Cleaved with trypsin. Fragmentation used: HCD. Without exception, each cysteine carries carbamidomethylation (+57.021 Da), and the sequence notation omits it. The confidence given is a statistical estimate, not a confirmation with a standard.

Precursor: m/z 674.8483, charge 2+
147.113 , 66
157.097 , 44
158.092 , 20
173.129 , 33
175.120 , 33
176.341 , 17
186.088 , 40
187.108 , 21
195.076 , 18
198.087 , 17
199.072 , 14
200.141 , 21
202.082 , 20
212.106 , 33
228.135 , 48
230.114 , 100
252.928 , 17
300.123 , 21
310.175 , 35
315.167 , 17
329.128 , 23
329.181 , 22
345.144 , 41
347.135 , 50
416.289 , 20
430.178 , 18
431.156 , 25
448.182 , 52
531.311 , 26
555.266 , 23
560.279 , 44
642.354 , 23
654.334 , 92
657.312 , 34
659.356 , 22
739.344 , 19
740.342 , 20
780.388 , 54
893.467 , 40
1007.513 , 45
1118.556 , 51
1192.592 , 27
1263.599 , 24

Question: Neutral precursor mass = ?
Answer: First m/z − 1.00728, then × 2: 1347.682 Da.

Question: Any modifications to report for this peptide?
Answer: No modifications to list.

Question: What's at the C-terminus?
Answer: Lysine (K)

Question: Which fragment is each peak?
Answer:
mz,ion
147.113,y1
310.175,y2
780.388,y6
893.467,y7
1007.513,y8
1192.592,y10
157.097,b2
1118.556,y9-NH3

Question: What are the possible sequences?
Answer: GVGQNINENIYK
Match probability: 99%
Alternative assignments: none found

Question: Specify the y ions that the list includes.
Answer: y1, y2, y6, y7, y8 and y10.

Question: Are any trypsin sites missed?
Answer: No, none.

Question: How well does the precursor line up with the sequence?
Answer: m/z (calc) = 674.8464; error = +2.8 ppm.

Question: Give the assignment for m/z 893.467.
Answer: The signal at m/z 893.467 is annotated y7: the last 7 residues (INENIYK), charge 1+.